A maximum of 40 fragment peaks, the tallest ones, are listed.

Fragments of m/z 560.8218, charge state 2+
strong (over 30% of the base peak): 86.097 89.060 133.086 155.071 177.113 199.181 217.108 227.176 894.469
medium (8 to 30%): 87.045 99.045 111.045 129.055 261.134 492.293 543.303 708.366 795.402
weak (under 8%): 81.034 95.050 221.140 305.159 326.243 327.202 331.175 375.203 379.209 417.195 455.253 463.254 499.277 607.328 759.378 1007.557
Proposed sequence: ILVSTDLFGR
Certainty: very high, 99%
Other possibilities: none
PTMs: none
Monoisotopic mass: 1119.6288 Da
From protein: RNA helicase (PF3D7_0209800, Q9TY94)
Protein's organism: Plasmodium falciparum
Precursor neutral mass: 1119.629 Da
Stretches of unproven order: F8-R10
Peak labels: {"imm. L/I": 86.097, "a(2)": 199.181, "b(2)": 227.176, "b(3)": 326.243, "y(3)": 379.209, "y(4)": 492.293, "y(5)": 607.328, "y(6)": 708.366, "y(7)": 795.402, "y(8)": 894.469, "y(9)": 1007.557}

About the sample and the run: Sample source (organism): Plasmodium falciparum 3D7. Sample conditions: strain: 3D7. The digestion used trypsin. Acquisition: HCD on Q Exactive HF-X.